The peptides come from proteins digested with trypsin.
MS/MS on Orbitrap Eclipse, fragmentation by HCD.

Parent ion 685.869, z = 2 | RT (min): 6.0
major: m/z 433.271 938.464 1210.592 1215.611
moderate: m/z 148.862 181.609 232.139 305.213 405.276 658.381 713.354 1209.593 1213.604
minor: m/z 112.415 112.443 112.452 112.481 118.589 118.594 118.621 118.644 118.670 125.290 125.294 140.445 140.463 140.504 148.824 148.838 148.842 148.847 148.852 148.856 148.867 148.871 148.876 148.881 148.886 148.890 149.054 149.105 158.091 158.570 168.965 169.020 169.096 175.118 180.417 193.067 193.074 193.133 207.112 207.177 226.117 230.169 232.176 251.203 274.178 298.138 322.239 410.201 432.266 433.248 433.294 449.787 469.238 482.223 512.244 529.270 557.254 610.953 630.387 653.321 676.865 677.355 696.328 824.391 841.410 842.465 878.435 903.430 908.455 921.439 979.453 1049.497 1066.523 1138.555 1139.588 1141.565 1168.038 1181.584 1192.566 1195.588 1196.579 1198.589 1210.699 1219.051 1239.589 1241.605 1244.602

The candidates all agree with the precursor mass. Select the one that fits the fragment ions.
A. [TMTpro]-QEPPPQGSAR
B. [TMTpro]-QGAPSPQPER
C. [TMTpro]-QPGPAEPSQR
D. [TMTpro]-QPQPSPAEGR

D.

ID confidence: confident, 99%
Peak annotations: 175.12 y1, 232.14 y2, 529.27 y5, 713.35 y7, 841.41 y8, 938.46 y9, 433.27 b1, 658.38 b3, 842.47 b5, 1139.59 b8, 158.09 y1-NH3, 512.24 y5-NH3, 696.33 y7-NH3, 824.39 y8-NH3, 921.44 y9-NH3, 405.28 a1, 630.39 a3, 676.87 prec-H2O++, 677.36 prec-NH3++, 169.10 internal PA, 226.12 internal PQ, 298.14 internal PAE, 410.20 internal PQPS, 482.22 internal PSPAE, 305.21 tag ion